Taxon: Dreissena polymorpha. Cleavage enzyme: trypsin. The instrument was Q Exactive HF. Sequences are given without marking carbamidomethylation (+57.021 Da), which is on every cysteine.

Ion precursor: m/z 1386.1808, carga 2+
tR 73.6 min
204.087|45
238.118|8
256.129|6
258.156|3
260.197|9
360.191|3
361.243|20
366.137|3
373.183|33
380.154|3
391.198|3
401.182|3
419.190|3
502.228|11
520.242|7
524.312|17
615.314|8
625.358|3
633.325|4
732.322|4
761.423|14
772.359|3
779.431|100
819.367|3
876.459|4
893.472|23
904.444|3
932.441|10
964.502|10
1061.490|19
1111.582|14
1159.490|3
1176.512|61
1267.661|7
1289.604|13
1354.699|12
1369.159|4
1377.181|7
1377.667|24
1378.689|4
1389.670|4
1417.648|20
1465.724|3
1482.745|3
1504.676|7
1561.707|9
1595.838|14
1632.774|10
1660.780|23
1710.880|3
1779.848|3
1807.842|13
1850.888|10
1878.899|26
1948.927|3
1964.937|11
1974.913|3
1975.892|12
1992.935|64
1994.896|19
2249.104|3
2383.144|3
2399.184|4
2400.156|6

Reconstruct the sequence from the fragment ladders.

Converting the precursor at m/z 1386.1808 (2+) to neutral mass gives 2770.347 Da.

y series, C-terminal residue first, counted from water plus a proton (19.018):
y2 260.197: +241.179 = a gap that fits K + L/I (order open)
y3 361.243: +101.046 = T
y4 524.312: +163.069 = Y
y5 625.358: +101.046 = T
y7 779.431: +154.073 = a gap that fits G + P (order open)
y8 893.472: +114.041 = N
y9 964.502: +71.030 = A
y10 1111.582: +147.080 = F
y12 1267.661: +156.079 = a gap that fits G + V (order open)
y13 1354.699: +87.038 = S
y14 1482.745: +128.046 = Q
y15 1595.838: +113.093 = L/I
y16 1710.880: +115.042 = D
y? 2399.184: +688.304 = a stretch of undetermined residues
Subtracting the last y ion from MH+: 372.17 = tentatively W + W

Take a proton (1.007) as the start and read the b series from the N-terminus:
b2 258.156: +257.149 = a gap that fits E + K, or R + T (order open)
b3 373.183: +115.027 = D
b? 732.322: +359.139 = a stretch of undetermined residues
b? 819.367: +87.045 = S
b? 932.441: +113.074 = L/I
b? 1061.490: +129.049 = E
b? 1176.512: +115.022 = D
b? 1289.604: +113.092 = L/I
b? 1417.648: +128.044 = Q
b? 1504.676: +87.028 = S
b? 1561.707: +57.031 = G
b? 1660.780: +99.073 = V
b? 1807.842: +147.062 = F
b? 1878.899: +71.057 = A
b? 1992.935: +114.036 = N

These singly charged ions give only part of the sequence: <257.149>D<359.139>SLEDLQSGVFAN<154.073>TYT<241.179>. Leu and Ile weigh the same, so both are written L.

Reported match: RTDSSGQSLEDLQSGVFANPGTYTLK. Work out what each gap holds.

257.149 Da is RT, whose residues add up to 257.149.
359.139 Da is SSGQ, whose residues add up to 359.144.
154.073 Da is PG, whose residues add up to 154.074.
241.179 Da is LK, whose residues add up to 241.179.
Its calculated mass is 2770.341 Da, and the precursor gives 2770.347.

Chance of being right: 99%
Ion assignments: {"238.118": "internal-PGT-H2O", "256.129": "internal-PGT", "258.156": "b2", "260.197": "y2", "361.243": "y3", "373.183": "b3", "391.198": "internal-SGVF", "419.190": "internal-PGTY", "520.242": "internal-PGTYT", "524.312": "y4", "625.358": "y5", "633.325": "internal-PGTYTL", "732.322": "b7", "761.423": "y7-H2O", "772.359": "b15-H2O++", "779.431": "y7", "819.367": "b8", "876.459": "y8-NH3", "893.472": "y8", "904.444": "b17++", "932.441": "b9", "964.502": "y9", "1061.490": "b10", "1111.582": "y10", "1159.490": "b11-NH3", "1176.512": "b11", "1267.661": "y12", "1289.604": "b12", "1354.699": "y13", "1377.181": "parent-H2O++", "1377.667": "parent-NH3++", "1417.648": "b13", "1465.724": "y14-NH3", "1482.745": "y14", "1504.676": "b14", "1561.707": "b15", "1595.838": "y15", "1632.774": "a16", "1660.780": "b16", "1710.880": "y16", "1779.848": "a17", "1807.842": "b17", "1850.888": "a18", "1878.899": "b18", "1964.937": "a19", "1974.913": "b19-H2O", "1975.892": "b19-NH3", "1992.935": "b19", "2399.184": "y23"}